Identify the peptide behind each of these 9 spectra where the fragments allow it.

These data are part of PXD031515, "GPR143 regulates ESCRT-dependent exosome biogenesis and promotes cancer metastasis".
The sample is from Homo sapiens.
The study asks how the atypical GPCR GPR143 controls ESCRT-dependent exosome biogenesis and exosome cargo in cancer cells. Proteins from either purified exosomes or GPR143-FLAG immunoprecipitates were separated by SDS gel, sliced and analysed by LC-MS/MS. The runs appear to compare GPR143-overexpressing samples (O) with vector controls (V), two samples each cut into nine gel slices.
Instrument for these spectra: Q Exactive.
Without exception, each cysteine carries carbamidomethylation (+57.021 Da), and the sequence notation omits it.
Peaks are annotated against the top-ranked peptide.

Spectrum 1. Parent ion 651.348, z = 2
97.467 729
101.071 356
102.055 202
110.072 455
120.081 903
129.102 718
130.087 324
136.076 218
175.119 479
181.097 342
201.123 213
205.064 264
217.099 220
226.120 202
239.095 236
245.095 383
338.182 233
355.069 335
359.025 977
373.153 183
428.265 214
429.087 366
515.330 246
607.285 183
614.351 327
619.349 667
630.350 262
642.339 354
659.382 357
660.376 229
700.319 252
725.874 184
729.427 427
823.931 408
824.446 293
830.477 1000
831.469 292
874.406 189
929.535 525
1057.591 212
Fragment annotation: imm Q 101.071, y1 175.119, b2-CH4SO 181.097, a2 217.099, b2 245.095, b3 373.153, y4 515.330, precursor-CH4SO²⁺ 619.349, y5 630.350, precursor-H2O²⁺ 642.339, y6 729.427, y7 830.477, y7 isotope 831.469, y8 929.535, y9 1057.591
Best match: M(ox)PQVTVDVLQR, probability 99%
Protein match: Fanconi anemia group A protein (FANCA, O15360); Protein's organism: Homo sapiens

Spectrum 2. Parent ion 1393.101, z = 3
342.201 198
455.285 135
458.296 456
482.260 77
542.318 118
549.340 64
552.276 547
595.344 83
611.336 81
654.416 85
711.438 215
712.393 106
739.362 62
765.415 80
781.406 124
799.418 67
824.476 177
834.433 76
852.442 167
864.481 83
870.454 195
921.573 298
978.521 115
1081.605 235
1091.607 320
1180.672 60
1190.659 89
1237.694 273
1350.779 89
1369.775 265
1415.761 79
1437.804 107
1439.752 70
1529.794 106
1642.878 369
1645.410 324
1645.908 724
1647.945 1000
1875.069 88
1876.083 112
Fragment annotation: -
Best match: unknown

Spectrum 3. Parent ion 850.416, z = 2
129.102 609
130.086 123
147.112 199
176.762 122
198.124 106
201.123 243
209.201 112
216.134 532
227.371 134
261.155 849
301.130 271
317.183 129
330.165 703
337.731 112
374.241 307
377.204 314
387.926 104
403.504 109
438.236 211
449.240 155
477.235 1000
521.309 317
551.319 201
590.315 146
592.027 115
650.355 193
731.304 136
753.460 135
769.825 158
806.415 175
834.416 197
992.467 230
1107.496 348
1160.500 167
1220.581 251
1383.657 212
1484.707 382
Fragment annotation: y1-H2O 129.102, y1-NH3 130.086, y1 147.112, b2-H2O 198.124, b2 216.134, b3 317.183, VTE internal 330.165, y3 377.204, y7 806.415, y9 992.467, y10 1107.496, y11 1220.581, y12 1383.657, y13 1484.707
Best match: SKTYLDGEGCIVTEK, probability 99%
Protein match: DNA polymerase delta subunit 3 (POLD3, Q15054); Protein's organism: Homo sapiens

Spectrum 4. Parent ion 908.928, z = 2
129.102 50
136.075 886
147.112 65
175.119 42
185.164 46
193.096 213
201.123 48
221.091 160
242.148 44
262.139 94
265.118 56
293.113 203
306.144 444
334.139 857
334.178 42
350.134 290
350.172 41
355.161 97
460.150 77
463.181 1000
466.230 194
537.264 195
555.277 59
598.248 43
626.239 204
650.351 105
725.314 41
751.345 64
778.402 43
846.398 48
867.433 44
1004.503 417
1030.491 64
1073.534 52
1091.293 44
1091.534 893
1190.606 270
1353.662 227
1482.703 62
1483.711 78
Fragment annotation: -
Best match: none found

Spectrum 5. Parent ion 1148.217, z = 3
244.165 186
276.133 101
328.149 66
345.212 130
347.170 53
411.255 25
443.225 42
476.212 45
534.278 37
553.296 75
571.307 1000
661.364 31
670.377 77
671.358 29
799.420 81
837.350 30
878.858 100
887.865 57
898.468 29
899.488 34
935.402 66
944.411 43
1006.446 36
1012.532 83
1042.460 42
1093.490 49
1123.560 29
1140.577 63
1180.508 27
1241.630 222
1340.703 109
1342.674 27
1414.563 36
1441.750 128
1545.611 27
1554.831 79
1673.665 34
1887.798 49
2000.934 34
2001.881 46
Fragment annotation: y2 244.165, b2 276.133, PET internal 328.149, y3 345.212, b3 347.170, VTQN internal 443.225, b4 476.212, y5-H2O 553.296, y5 571.307, y6 670.377, y7 799.420, b15²⁺ 837.350, b16-H2O²⁺ 878.858, b16²⁺ 887.865, b17-H2O²⁺ 935.402, b17²⁺ 944.411, b9 1006.446, y9 1012.532, b19-H2O²⁺ 1042.460, b10 1093.490, y10-NH3 1123.560, y10 1140.577, b11 1180.508, y11 1241.630, y12 1340.703, b13 1414.563, y13 1441.750, b14 1545.611, y14 1554.831, b15 1673.665, b17 1887.798
Best match: FQAEASEKDSSSM(ox)MQTLLTVTQNVEVPETPK at M+1, probability 80% or FQAEASEKDSSSMM(ox)QTLLTVTQNVEVPETPK at M+1, probability 15%
Same sequence; the site is what is uncertain.
Protein match: Melanoma-associated antigen D2 (MAGED2, Q9UNF1); Protein's organism: Homo sapiens

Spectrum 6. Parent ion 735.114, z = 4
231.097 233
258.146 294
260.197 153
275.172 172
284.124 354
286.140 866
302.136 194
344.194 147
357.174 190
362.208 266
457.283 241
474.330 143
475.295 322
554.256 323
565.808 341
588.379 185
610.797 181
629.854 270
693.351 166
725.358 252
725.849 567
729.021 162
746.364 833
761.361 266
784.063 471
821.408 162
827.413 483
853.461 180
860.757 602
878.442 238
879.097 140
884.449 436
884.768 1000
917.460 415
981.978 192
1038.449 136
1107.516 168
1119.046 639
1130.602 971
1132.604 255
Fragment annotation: -
Best match: none found

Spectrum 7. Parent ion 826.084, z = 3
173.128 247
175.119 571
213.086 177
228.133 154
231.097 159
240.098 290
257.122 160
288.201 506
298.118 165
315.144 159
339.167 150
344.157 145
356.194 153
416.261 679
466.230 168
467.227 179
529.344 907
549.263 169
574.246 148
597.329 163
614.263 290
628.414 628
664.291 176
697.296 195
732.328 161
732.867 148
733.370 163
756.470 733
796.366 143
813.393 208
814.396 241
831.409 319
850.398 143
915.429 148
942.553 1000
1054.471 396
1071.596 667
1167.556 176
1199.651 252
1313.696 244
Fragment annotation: y1 175.119, TE-H2O internal 213.086, QV internal 228.133, TE internal 231.097, b2-NH3 240.098, b2 257.122, y2 288.201, WQ internal 315.144, b3-NH3 339.167, TNQ internal 344.157, b3 356.194, y3 416.261, b4-NH3 467.227, y4 529.344, b5-NH3 614.263, y5 628.414, b6 732.328, y6 756.470, b7-H2O 813.393, b7-H2O isotope 814.396, b7 831.409, b8-NH3 915.429, y7 942.553, y8 1071.596, y9 1199.651, y10 1313.696
Best match: QQVQM(ox)TVTETNQEWQVLQLR at M+1, probability 99%
Protein match: TATA-binding protein-associated factor 172 (BTAF1, O14981); Protein's organism: Homo sapiens

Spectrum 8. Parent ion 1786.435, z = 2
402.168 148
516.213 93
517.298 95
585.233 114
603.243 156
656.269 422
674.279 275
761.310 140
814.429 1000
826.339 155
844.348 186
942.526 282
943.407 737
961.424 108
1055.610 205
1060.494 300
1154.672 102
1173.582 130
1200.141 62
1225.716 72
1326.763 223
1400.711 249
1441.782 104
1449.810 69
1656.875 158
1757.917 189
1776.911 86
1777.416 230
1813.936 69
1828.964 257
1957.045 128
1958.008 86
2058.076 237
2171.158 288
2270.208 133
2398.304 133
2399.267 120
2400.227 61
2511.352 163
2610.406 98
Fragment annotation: b3 402.168, b4 516.213, y4 517.298, b5-H2O 585.233, b5 603.243, b6-H2O 656.269, b6 674.279, b7 761.310, y7 814.429, b8-H2O 844.348, y8 942.526, b9-H2O 943.407, b9 961.424, y9 1055.610, b10 1060.494, y10 1154.672, b11 1173.582, y11 1225.716, y12 1326.763, b13 1400.711, y13 1441.782, y15 1656.875, y16 1757.917, precursor-H2O²⁺ 1776.911, precursor-NH3²⁺ 1777.416, b17 1813.936, y17 1828.964, y18 1957.045, y19 2058.076, y20 2171.158, y21 2270.208, y22 2398.304, y23 2511.352, y24 2610.406
Best match: (ac)-MDLNSASTVVLQVLTQATSQDTAVLKPAEEQLK at M+1, probability 99%
Protein match: Importin-11 (IPO11, Q9UI26); Protein's organism: Homo sapiens

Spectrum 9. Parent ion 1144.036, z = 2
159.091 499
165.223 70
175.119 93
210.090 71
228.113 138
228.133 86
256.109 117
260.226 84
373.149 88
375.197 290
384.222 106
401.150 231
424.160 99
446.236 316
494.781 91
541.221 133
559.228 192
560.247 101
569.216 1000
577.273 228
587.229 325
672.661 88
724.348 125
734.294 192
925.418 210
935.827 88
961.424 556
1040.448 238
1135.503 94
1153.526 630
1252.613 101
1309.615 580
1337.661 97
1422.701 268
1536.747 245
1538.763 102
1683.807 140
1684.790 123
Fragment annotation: imm W 159.091, NL internal 228.133, b2-H2O 256.109, y3 375.197, NLGV internal 384.222, y4 446.236, y5-NH3 560.247, y5 577.273, y6 724.348, y8 925.418, b8-NH3 961.424, y9 1040.448, precursor-NH3²⁺ 1135.503, y10 1153.526, y11 1252.613, y12 1309.615, y13 1422.701, y14 1536.747, y15 1683.807, y15 isotope 1684.790
Best match: CLGSWFNLGVLDSNFMANNK, probability 99%
Protein match: Transportin-3 (TNPO3, Q9Y5L0); Protein's organism: Homo sapiens